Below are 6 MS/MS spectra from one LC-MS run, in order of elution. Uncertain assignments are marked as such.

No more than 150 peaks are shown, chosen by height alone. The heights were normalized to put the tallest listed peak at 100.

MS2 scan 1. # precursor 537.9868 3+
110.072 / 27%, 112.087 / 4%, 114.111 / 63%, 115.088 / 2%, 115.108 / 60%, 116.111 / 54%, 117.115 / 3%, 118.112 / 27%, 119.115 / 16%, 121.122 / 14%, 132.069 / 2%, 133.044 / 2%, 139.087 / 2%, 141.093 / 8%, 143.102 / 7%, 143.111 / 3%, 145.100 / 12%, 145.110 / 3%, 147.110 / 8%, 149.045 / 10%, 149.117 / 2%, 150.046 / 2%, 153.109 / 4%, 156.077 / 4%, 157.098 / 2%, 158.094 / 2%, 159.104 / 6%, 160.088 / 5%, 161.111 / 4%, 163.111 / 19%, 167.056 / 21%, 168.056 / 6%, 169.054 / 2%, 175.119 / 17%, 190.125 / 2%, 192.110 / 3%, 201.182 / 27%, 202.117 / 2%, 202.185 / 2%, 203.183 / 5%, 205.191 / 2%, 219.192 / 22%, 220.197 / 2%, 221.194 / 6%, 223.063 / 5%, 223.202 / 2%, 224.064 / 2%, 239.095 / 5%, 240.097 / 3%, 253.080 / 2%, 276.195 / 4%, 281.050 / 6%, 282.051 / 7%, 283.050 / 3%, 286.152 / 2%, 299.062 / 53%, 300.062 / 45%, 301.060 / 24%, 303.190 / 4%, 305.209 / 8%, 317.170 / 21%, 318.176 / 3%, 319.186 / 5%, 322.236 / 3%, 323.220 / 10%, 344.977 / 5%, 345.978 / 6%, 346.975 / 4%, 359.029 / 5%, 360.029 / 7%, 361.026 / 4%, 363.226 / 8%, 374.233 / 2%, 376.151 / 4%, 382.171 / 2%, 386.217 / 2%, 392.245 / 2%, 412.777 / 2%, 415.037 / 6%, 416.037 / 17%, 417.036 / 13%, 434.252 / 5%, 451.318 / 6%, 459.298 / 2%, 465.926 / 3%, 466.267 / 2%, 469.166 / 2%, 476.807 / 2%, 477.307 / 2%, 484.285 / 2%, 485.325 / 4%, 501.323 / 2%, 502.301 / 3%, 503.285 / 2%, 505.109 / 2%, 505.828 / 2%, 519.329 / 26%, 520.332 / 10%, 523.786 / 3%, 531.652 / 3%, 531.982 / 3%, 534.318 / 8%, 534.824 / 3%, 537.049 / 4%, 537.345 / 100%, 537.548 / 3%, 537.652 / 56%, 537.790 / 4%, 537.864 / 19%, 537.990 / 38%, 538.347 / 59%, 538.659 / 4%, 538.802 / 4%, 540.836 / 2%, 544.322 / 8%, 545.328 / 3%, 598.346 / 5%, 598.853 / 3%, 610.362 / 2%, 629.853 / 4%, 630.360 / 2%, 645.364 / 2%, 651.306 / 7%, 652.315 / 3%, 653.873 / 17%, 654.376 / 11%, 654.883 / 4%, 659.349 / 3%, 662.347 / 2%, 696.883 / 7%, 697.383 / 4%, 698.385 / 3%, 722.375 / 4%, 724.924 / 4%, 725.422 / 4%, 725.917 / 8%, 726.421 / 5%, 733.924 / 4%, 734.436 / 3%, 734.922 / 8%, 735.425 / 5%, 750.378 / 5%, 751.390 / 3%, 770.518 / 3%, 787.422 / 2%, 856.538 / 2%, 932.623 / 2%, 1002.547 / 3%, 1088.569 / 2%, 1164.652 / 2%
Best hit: [iTRAQ8plex]-SK[iTRAQ8plex]QDQIQR isolated at M+1
Estimated probability: 0.65
Other candidates: other, probability 0.35
Fragment matches:
175.12 y1
544.32 y4
659.35 y5
610.36 y7++
392.25 b1
412.78 b2++
476.81 b3++
534.32 b4++
598.35 b5++
158.09 y1-NH3
286.15 y2-NH3
531.65 precursor-H2O+++
537.65 precursor+++
112.09 Imm-R-NH3
114.11 reporter ion
115.11 reporter ion
116.11 reporter ion
117.12 reporter ion
118.11 reporter ion
119.12 reporter ion
121.12 reporter ion
477.31 b3++ 13C
531.98 precursor-H2O+++ 13C
534.82 b4++ 13C
537.99 precursor+++ 13C
545.33 y4 13C
598.85 b5++ 13C

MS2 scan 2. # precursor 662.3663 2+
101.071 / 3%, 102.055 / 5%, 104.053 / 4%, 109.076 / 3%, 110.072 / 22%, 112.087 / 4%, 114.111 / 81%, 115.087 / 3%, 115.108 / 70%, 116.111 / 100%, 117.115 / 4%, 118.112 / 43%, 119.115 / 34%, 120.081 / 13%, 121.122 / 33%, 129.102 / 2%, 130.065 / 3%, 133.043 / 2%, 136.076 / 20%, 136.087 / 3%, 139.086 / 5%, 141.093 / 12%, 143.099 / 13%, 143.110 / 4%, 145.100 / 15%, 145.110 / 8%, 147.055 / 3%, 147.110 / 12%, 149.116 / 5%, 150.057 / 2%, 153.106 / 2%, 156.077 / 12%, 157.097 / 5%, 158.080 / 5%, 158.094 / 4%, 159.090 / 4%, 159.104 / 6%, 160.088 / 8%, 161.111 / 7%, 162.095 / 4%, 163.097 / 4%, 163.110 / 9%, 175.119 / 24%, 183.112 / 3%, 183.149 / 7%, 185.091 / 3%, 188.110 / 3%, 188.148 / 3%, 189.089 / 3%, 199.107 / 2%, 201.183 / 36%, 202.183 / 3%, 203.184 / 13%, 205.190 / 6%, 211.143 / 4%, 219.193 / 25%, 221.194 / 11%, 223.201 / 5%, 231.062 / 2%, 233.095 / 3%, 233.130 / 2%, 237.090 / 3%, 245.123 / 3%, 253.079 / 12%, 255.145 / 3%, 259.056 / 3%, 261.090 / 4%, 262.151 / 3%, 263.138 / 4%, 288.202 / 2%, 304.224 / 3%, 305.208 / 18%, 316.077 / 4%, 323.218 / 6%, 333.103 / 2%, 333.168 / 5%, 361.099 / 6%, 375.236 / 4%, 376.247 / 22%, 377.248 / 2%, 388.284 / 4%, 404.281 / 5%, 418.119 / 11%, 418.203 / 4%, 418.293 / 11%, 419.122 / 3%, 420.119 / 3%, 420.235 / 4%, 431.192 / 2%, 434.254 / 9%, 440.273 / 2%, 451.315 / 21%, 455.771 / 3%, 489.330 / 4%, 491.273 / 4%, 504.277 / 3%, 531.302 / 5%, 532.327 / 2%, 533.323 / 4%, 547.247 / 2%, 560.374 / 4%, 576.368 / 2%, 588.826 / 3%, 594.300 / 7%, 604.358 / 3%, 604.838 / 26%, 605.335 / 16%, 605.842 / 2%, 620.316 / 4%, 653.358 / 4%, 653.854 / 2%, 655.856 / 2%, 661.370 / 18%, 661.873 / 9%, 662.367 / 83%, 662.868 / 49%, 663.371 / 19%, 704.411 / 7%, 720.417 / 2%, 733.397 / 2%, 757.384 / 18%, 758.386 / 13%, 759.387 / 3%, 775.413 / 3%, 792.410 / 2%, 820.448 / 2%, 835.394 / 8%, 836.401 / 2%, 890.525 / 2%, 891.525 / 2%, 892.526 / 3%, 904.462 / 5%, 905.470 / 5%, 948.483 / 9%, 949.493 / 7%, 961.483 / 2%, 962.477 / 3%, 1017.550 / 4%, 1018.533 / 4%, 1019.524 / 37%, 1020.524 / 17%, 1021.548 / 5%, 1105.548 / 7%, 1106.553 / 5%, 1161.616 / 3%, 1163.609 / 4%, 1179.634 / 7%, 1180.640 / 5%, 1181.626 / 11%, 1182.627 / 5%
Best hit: [iTRAQ8plex]-AIAMEEISR
Estimated probability: 0.85
Other candidates: other, probability 0.15
Modifications: an iTRAQ 8-plex tag on the N-terminus; Bond coverage: 7 of 8; Cleavage: one end was not made by the enzyme
Fragment matches:
175.12 y1
262.15 y2
375.24 y3
504.28 y4
835.39 y7
418.20 y7++
948.48 y8
376.25 b1
489.33 b2
560.37 b3
820.45 b5
158.09 y1-NH3
245.12 y2-NH3
653.36 precursor-H2O++
662.37 precursor++
102.06 Imm-E
104.05 Imm-M
112.09 Imm-R-NH3
114.11 reporter ion
115.11 reporter ion
116.11 reporter ion
117.12 reporter ion
118.11 reporter ion
119.12 reporter ion
121.12 reporter ion
377.25 b1 13C
653.85 precursor-H2O++ 13C
662.87 precursor++ 13C
663.37 precursor++ 13C2
836.40 y7 13C
949.49 y8 13C

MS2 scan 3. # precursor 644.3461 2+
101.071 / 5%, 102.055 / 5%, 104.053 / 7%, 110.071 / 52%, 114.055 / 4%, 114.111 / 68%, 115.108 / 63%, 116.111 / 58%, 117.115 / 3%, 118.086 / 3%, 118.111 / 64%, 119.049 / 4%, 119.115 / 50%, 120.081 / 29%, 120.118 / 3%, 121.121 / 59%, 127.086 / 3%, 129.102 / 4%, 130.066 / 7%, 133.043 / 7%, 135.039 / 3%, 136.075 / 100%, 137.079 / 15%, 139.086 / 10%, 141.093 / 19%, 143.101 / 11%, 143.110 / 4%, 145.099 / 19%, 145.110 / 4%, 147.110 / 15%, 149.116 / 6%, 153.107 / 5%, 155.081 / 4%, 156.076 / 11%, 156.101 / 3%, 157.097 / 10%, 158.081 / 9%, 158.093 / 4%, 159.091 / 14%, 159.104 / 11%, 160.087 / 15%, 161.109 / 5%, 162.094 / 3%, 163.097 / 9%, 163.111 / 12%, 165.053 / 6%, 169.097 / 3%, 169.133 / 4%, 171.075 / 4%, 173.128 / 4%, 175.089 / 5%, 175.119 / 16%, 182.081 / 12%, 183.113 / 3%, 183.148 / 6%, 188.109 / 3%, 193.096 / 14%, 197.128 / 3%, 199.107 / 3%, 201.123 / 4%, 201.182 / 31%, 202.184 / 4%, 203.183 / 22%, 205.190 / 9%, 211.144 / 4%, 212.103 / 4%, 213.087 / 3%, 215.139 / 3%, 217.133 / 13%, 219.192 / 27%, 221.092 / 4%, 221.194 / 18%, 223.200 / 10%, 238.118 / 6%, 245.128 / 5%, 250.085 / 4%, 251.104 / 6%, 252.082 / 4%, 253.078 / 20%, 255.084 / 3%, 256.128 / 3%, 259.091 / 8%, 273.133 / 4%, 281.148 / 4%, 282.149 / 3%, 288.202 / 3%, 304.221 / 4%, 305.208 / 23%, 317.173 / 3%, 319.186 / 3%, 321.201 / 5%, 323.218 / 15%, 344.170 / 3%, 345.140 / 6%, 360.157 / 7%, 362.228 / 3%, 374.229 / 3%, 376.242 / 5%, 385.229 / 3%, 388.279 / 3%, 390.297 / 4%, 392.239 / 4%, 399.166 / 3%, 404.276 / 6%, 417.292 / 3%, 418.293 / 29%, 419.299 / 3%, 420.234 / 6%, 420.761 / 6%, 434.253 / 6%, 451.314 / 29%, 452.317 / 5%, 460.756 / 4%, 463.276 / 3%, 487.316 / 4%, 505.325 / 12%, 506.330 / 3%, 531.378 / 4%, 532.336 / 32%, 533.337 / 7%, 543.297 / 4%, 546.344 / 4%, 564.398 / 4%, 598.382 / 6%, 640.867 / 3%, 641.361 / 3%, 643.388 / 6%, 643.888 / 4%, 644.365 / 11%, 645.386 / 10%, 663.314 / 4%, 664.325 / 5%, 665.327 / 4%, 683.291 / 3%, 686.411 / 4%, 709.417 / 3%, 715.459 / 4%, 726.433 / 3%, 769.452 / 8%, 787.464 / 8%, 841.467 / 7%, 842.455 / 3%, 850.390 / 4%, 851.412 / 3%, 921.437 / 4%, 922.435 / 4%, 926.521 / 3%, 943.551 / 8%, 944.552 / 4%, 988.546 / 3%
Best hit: [iTRAQ8plex]-LNPGTVGYY
Estimated probability: 0.70
Other candidates: other, probability 0.30
Fragment matches:
182.08 y1
345.14 y2
418.29 b1
532.34 b2
686.41 b4
787.46 b5
943.55 b7
769.45 b5-H2O
926.52 b7-NH3
390.30 a1
238.12 int PGT-H2O
256.13 int PGT
136.08 Imm-Y
114.11 reporter ion
115.11 reporter ion
116.11 reporter ion
117.12 reporter ion
118.11 reporter ion
119.12 reporter ion
120.12 reporter ion
121.12 reporter ion
137.08 Imm-Y 13C
419.30 b1 13C
533.34 b2 13C
944.55 b7 13C

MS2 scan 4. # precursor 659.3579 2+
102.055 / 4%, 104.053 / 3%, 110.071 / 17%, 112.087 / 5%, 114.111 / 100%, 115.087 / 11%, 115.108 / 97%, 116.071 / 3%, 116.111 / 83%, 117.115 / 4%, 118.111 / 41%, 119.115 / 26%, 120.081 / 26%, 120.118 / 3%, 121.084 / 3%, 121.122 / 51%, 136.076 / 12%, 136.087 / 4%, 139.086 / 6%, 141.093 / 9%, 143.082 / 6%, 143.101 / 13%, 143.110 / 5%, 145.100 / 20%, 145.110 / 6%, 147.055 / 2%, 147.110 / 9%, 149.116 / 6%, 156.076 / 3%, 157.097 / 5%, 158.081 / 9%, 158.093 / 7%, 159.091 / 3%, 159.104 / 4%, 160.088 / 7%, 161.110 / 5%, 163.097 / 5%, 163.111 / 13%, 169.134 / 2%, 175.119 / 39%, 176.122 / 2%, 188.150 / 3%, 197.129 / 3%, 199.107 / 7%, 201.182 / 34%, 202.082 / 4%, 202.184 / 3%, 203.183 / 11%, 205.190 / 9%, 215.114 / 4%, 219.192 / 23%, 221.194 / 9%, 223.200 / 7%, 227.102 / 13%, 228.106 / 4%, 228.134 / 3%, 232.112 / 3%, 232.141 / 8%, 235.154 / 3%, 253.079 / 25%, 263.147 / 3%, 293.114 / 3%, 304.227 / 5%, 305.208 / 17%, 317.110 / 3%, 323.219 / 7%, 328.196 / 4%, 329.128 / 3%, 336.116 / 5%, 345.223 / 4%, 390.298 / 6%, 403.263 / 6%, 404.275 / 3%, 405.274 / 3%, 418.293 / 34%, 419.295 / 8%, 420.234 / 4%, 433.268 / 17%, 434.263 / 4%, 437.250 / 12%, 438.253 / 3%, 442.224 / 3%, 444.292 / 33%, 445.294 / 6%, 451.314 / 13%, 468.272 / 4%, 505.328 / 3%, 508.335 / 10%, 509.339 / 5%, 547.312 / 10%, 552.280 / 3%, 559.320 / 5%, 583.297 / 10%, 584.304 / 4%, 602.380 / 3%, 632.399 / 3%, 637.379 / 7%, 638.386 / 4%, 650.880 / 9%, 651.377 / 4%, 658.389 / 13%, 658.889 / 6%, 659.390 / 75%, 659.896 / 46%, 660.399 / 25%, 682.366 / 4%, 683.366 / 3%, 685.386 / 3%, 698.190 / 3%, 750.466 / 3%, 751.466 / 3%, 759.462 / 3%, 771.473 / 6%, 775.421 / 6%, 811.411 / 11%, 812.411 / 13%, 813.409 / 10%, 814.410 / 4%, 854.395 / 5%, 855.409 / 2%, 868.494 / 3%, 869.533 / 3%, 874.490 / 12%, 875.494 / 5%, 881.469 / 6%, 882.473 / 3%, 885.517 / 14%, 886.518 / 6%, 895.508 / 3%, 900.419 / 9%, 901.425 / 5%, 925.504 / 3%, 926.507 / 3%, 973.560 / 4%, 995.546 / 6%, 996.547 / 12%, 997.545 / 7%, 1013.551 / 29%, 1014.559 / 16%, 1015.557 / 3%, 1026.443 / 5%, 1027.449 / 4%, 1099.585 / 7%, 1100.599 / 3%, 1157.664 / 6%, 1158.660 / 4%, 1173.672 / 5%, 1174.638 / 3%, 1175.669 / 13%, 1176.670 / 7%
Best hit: [iTRAQ8plex]-LSFNDYVR
Estimated probability: 0.95
Modifications: an iTRAQ 8-plex tag on the N-terminus; Bond coverage: 5 of 7; Cleavage: one end was not made by the enzyme
Fragment matches:
175.12 y1
437.25 y3
552.28 y4
900.42 y7
418.29 b1
505.33 b2
881.47 b5
158.09 y1-NH3
390.30 a1
112.09 Imm-R-NH3
136.08 Imm-Y
114.11 reporter ion
115.11 reporter ion
116.11 reporter ion
117.12 reporter ion
118.11 reporter ion
119.12 reporter ion
120.12 reporter ion
121.12 reporter ion
176.12 y1 13C
419.30 b1 13C
438.25 y3 13C
882.47 b5 13C
901.43 y7 13C

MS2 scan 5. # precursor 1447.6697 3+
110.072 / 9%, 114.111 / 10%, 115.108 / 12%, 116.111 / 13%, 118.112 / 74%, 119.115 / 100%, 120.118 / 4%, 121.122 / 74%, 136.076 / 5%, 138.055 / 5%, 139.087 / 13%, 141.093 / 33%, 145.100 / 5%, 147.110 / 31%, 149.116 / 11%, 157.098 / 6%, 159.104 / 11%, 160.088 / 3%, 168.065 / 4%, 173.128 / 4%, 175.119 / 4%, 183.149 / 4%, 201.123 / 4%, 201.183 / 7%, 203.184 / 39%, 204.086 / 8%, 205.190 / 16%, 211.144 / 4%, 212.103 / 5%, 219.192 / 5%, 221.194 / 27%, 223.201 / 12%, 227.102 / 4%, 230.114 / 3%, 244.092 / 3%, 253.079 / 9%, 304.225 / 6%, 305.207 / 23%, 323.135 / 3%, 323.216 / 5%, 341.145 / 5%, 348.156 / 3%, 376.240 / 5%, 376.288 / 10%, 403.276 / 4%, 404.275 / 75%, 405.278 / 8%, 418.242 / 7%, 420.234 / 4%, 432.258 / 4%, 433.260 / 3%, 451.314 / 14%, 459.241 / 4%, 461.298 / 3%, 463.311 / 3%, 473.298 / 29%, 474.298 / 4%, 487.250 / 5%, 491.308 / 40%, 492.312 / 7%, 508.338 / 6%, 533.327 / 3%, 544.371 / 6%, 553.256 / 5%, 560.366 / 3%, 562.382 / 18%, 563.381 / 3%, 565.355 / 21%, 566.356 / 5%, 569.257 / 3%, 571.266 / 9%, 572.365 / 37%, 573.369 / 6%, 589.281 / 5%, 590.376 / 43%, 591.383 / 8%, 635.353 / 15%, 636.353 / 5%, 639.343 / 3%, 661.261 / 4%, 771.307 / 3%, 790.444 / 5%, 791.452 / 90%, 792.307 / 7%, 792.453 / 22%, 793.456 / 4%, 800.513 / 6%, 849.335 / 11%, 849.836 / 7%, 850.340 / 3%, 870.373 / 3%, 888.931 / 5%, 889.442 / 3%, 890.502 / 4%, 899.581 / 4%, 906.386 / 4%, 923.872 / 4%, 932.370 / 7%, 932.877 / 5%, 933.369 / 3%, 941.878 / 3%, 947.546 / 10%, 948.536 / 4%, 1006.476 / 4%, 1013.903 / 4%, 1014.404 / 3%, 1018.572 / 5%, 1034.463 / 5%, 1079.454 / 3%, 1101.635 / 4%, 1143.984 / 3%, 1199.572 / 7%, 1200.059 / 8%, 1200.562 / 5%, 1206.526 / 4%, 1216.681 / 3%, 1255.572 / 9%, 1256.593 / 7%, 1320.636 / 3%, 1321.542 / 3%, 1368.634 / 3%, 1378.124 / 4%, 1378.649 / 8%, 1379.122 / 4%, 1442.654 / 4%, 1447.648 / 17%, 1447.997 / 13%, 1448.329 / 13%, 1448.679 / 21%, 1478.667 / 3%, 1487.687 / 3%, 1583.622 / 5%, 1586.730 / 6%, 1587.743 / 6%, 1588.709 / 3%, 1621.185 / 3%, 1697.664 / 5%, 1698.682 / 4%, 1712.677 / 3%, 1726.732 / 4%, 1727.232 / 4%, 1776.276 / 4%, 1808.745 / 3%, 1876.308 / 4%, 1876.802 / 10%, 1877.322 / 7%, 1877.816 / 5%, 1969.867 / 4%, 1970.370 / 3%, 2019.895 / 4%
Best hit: [iTRAQ8plex]-VSVPIVSDDEC[Carbamidomethyl]RDAYGQNDIDDSMIC[Carbamidomethyl]AGM[Dioxidation]PEGGK[iTRAQ8plex]
Estimated probability: 0.25
Other candidates: [iTRAQ8plex]-VSVPIVSDDEC[Carbamidomethyl]RDAYGQNDIDDSM[Dioxidation]IC[Carbamidomethyl]AGMPEGGK[iTRAQ8plex], probability 0.10; other, probability 0.65
Localization is not certain.
Fragment matches for the leading candidate:
451.31 y1
508.34 y2
565.36 y3
791.45 y5
1876.31 y31++
404.28 b1
491.31 b2
590.38 b3
800.51 b5
899.58 b6
1101.64 b8
888.93 b13++
1712.68 y28-H2O++
473.30 b2-H2O
572.37 b3-H2O
376.29 a1
463.31 a2
562.38 a3
1447.65 precursor+++
183.15 int PI-CO
211.14 int PI
227.10 int PE
244.09 int EGG
341.15 int PEGG
136.08 Imm-Y
114.11 reporter ion
115.11 reporter ion
116.11 reporter ion
118.11 reporter ion
119.12 reporter ion
120.12 reporter ion
121.12 reporter ion
405.28 b1 13C
474.30 b2-H2O 13C
492.31 b2 13C
563.38 a3 13C
566.36 y3 13C
573.37 b3-H2O 13C
591.38 b3 13C
792.45 y5 13C
793.46 y5 13C2
1876.80 y31++ 13C

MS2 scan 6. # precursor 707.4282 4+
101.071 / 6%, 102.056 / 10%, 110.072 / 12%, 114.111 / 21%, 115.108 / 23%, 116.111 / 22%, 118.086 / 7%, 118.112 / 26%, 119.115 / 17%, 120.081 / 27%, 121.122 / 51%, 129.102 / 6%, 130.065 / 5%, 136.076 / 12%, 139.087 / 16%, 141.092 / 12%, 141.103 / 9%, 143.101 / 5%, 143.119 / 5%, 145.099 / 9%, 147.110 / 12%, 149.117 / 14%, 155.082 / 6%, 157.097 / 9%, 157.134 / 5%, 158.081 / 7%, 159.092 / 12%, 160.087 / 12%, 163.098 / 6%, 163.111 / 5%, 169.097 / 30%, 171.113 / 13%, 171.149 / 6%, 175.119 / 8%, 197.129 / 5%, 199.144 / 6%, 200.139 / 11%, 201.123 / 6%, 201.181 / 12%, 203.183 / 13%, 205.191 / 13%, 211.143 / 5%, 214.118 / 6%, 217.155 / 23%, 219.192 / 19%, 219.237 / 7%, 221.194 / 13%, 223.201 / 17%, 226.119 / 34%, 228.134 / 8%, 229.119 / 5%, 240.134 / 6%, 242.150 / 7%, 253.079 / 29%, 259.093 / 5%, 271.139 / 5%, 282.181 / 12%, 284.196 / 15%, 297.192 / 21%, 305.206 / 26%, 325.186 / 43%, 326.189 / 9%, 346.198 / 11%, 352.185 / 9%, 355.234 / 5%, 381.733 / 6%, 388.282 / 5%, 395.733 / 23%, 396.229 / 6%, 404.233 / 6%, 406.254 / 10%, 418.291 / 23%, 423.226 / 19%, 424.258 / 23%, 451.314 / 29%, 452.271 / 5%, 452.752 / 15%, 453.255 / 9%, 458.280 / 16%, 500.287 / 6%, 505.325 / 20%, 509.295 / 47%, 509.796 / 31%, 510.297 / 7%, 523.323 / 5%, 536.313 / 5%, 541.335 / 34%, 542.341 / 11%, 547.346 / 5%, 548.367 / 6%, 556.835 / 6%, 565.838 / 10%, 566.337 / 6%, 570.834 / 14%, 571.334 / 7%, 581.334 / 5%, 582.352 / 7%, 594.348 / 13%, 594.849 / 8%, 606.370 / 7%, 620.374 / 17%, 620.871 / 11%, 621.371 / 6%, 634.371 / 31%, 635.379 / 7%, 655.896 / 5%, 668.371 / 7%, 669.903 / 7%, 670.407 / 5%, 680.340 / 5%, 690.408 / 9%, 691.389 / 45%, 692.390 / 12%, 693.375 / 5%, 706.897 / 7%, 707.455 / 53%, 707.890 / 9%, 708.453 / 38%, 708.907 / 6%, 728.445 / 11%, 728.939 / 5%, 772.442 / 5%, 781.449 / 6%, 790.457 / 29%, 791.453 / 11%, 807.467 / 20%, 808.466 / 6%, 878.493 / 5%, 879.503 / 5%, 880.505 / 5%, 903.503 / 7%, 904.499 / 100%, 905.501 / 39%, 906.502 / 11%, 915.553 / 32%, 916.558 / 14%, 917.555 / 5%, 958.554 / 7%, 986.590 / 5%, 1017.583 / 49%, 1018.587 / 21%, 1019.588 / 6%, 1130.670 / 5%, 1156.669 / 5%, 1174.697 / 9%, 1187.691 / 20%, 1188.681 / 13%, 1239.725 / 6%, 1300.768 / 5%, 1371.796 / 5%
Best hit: [iTRAQ8plex]-TVEGVNIIGLAPAISNK[iTRAQ8plex]PGAVVV
Estimated probability: 0.99
Modifications: an iTRAQ 8-plex tag on the N-terminus and an iTRAQ 8-plex tag on K17; Bond coverage: 14 of 22; Cleavage: one end was not made by the enzyme
Fragment matches:
217.16 y2
541.34 y6
1174.70 y9
728.45 y12++
406.25 b1
505.33 b2
634.37 b3
691.39 b4
790.46 b5
904.50 b6
1017.58 b7
1130.67 b8
1187.69 b9
1300.77 b10
1371.80 b11
199.14 y2-H2O
772.44 b5-H2O
606.37 a3
226.12 int PGA
228.13 int GAV
240.13 int APA
242.15 int GLA
271.14 int GVN
282.18 int LAP
284.20 int IIG
325.19 int PGAV
355.23 int IGLA
915.55 int PAISNK[iTRAQ8plex]
102.06 Imm-E
114.11 reporter ion
115.11 reporter ion
116.11 reporter ion
118.11 reporter ion
119.12 reporter ion
121.12 reporter ion
326.19 int PGAV 13C
542.34 y6 13C
635.38 b3 13C
692.39 b4 13C
791.45 b5 13C
905.50 b6 13C
906.50 b6 13C2
916.56 int PAISNK[iTRAQ8plex] 13C
917.56 int PAISNK[iTRAQ8plex] 13C2
1018.59 b7 13C
1019.59 b7 13C2

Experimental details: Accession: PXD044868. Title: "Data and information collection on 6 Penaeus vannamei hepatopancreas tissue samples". Sample source (organism): Penaeus vannamei. The sample: material: hepatopancreas; treatment: white spot syndrome virus infection; time: 12 h post infection. The digestion used trypsin. Instrument = Q Exactive HF.